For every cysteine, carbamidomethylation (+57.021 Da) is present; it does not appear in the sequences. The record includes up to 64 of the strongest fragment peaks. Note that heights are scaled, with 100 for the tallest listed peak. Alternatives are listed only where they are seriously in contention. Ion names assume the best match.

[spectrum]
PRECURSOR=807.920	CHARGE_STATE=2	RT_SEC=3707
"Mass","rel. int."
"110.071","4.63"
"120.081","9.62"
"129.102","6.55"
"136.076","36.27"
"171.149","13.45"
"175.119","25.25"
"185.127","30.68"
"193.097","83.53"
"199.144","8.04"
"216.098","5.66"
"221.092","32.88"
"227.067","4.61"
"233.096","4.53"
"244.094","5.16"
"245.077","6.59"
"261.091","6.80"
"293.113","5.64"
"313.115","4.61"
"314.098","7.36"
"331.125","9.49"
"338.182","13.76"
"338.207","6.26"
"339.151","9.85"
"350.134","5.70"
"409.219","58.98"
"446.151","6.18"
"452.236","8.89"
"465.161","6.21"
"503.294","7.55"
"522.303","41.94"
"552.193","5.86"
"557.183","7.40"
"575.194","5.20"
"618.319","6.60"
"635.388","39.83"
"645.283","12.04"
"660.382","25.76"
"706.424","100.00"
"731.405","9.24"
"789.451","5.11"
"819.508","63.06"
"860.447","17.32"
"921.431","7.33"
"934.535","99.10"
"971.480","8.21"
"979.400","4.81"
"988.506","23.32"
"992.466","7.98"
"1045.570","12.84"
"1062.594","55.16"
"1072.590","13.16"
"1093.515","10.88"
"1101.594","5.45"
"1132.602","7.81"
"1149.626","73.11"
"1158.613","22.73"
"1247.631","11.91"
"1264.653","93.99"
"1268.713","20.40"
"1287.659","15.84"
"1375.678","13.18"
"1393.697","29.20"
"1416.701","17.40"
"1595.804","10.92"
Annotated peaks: {"175.12": "y1 +R", "503.29": "y4 +NLT", "618.32": "y5 +D", "731.41": "y6 +I", "860.45": "y7 +E", "988.51": "y8 +Q", "1101.59": "y9 +L", "1158.61": "y10 +G", "1287.66": "y11 +E", "1416.70": "y12 +E", "199.14": "b2 +VV", "971.48": "y8-NH3", "171.15": "a2"}
Likeliest peptide: VVEEGLQEIDNLTR, 0.90
Modifications: none
Calculated monoisotopic mass: 1613.8261 Da
Share of listed intensity explained: 13%
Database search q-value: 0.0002
Residues whose order the peaks leave open: N11-T13

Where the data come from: The peptides result from digestion with trypsin. Spectrometer: Orbitrap Exploris 480.